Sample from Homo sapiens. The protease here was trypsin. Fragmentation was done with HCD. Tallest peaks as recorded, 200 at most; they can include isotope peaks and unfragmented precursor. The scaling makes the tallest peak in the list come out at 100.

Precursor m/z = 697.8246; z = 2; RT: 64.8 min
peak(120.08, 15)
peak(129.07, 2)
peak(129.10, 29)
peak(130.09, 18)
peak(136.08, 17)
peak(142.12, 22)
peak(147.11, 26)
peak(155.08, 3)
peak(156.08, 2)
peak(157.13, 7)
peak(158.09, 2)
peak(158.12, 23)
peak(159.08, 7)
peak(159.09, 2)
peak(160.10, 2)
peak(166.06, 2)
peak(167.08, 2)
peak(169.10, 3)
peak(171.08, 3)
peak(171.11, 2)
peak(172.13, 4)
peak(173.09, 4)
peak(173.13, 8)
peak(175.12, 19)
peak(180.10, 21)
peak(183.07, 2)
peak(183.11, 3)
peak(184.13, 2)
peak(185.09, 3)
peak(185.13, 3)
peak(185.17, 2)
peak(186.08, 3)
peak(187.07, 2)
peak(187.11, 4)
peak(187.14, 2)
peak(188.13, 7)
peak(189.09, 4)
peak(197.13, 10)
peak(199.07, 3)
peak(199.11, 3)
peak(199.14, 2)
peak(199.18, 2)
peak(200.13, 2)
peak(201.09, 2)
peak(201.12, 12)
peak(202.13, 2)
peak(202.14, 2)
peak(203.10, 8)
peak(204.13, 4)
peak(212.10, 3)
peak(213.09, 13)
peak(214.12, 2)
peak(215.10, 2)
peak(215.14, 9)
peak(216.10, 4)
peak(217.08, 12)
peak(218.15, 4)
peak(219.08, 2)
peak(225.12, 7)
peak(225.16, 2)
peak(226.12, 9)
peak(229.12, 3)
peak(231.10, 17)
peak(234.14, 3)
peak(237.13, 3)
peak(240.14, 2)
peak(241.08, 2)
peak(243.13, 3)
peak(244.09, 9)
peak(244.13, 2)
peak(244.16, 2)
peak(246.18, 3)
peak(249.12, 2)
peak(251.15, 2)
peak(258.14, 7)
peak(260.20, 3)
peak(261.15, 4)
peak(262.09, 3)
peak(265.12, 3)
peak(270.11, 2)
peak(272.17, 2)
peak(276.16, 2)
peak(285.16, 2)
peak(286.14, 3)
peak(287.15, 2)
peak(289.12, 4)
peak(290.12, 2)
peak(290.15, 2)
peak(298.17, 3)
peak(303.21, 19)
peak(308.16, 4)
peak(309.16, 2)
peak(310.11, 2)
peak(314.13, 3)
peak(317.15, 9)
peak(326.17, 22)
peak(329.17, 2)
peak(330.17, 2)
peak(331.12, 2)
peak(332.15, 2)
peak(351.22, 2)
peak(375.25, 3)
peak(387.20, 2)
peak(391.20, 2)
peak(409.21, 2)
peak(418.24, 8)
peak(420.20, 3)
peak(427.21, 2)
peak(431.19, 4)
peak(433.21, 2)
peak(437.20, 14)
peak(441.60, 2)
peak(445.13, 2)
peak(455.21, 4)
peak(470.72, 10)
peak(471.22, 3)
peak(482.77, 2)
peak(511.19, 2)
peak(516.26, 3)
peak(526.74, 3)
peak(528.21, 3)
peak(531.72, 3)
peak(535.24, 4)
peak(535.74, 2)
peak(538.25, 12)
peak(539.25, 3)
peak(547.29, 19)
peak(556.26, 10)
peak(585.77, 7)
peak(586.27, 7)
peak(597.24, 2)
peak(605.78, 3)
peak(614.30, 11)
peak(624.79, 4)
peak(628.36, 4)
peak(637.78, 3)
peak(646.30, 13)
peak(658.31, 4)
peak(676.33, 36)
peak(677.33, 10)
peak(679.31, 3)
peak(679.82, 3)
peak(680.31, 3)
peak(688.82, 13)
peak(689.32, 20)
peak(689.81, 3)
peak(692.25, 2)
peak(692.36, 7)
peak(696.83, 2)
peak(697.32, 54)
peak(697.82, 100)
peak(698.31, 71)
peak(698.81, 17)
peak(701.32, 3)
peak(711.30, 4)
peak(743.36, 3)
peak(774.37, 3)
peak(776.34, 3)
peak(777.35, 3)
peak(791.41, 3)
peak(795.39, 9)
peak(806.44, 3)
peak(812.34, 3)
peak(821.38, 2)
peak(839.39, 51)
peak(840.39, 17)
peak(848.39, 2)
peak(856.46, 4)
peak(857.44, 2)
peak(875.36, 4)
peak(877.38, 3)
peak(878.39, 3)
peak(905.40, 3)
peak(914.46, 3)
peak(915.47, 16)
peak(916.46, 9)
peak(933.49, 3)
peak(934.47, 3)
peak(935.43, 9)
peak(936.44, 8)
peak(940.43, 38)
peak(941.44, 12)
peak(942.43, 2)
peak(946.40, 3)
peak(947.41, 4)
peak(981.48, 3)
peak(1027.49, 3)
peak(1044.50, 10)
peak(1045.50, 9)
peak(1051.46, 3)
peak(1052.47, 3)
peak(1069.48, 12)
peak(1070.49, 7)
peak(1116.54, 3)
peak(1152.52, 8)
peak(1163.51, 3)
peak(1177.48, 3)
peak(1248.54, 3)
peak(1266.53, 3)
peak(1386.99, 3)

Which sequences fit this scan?
[Gln->pyro-Glu]-QLTETYEEDRK - 99%

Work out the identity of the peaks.
y1-H2O (129.10); y1-NH3 (130.09); imm Y (136.08); y1 (147.11); internal LT-CO (187.14); a2 (197.13); internal TE-CO (203.10); internal TE-H2O (213.09); internal LT (215.14); b2 (225.12); internal TE (231.10); internal TY (265.12); a3 (298.17); y2 (303.21); b3-H2O (308.16); internal TET-H2O (314.13); b3 (326.17); internal TET (332.15); y3 (418.24); y6^2+ (420.20); b4-H2O (437.20); b4 (455.21); y7^2+ (470.72); y7^2+ iso1 (471.22); y8^2+ (535.24); b5-H2O (538.25); y4 (547.29); b5 (556.26); y9^2+ (585.77); y9^2+ iso1 (586.27); y5 (676.33); y5 iso1 (677.33); parent-H2O^2+ (688.82); parent-H2O^2+ iso1 (689.32); parent^2+ (697.82); b6-H2O (701.32); y6-H2O (821.38); y6 (839.39); y6 iso1 (840.39); y7 (940.43); y7 iso1 (941.44); y8-H2O (1051.46); y8-H2O iso1 (1052.47); y8 (1069.48); y8 iso1 (1070.49); y9-H2O (1152.52); b10 (1248.54)